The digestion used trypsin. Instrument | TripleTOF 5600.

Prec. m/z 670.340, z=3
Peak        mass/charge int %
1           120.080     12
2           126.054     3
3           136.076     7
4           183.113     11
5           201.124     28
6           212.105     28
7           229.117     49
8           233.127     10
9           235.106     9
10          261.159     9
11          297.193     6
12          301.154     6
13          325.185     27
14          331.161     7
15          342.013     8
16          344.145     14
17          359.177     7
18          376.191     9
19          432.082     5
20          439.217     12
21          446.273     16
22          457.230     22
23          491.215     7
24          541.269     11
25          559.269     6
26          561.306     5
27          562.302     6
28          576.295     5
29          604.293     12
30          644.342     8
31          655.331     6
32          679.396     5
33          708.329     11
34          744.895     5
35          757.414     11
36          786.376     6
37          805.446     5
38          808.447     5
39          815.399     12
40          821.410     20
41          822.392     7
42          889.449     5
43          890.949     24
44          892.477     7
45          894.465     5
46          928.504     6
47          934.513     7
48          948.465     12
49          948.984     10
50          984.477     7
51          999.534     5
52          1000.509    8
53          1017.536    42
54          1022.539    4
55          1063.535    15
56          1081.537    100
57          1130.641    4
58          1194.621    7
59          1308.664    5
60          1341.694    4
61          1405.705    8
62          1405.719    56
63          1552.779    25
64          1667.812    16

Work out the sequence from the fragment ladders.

The 3+ precursor ion, m/z 670.340, has neutral mass 2007.998 Da.

y fragments, read from the C-terminus, starting with one water and one proton (19.018):
y2 261.159: +242.141 = a mass that would fit E + L/I, or K + N
y4 446.273: +185.114 = a mass that would fit G + K
y5 561.306: +115.033 = D
y6 708.329: +147.023 = M(+15.99)
y7 821.410: +113.081 = L/I
y8 984.477: +163.067 = Y
y9 1081.537: +97.060 = P
y10 1194.621: +113.084 = L/I
y11 1308.664: +114.043 = N
y12 1405.719: +97.055 = P
y13 1552.779: +147.060 = F
y14 1667.812: +115.033 = D
Taking the last y ion from MH+ leaves 341.19 = a gap (residues unknown)

Stepping through the b ions from the N-terminus, beginning from a proton (1.007):
b2 229.117: +228.110 = a mass that would fit D + L/I, or E + V, or M + P
b4 457.230: +228.113 = a mass that would fit D + L/I, or E + V, or M + P
b5 604.293: +147.063 = F
b7 815.399: +211.106 = a mass that would fit N + P

Given the precursor mass, the b ion at 229.117 and the y ion at 1667.812 break bonds that are 113.08 apart: L/I

That gives [gap 228.110]LDFPNLPYLM[Oxidation]D[gap 185.114][gap 242.141]; these steps do not settle the rest. I and L are not distinguished.

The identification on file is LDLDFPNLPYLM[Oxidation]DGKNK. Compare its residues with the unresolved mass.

Gap 228.110 -> LD (228.111)
Gap 185.114 -> GK (185.116)
Gap 242.141 -> NK (242.138)
Whole peptide: calculated 2007.998 Da, measured 2007.998.

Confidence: confident, 99%
Fragment assignments: 120.080 [imm. F]; 136.076 [imm. Y]; 201.124 [a2]; 212.105 [internal-PN]; 229.117 [b2]; 261.159 [y2]; 301.154 [internal-DGK]; 325.185 [internal-PNL]; 344.145 [internal-DLD]; 439.217 [b4-H2O]; 446.273 [y4]; 457.230 [b4]; 491.215 [internal-DLDF]; 541.269 [y9²⁺]; 561.306 [y5]; 604.293 [b5]; 644.342 [y6-CH4SO]; 708.329 [y6]; 815.399 [b7]; 821.410 [y7]; 890.949 [y15²⁺]; 948.465 [y16²⁺]; 984.477 [y8]; 1017.536 [y9-CH4SO]; 1063.535 [y9-H2O]; 1081.537 [y9]; 1194.621 [y10]; 1308.664 [y11]; 1405.719 [y12]; 1552.779 [y13]; 1667.812 [y14]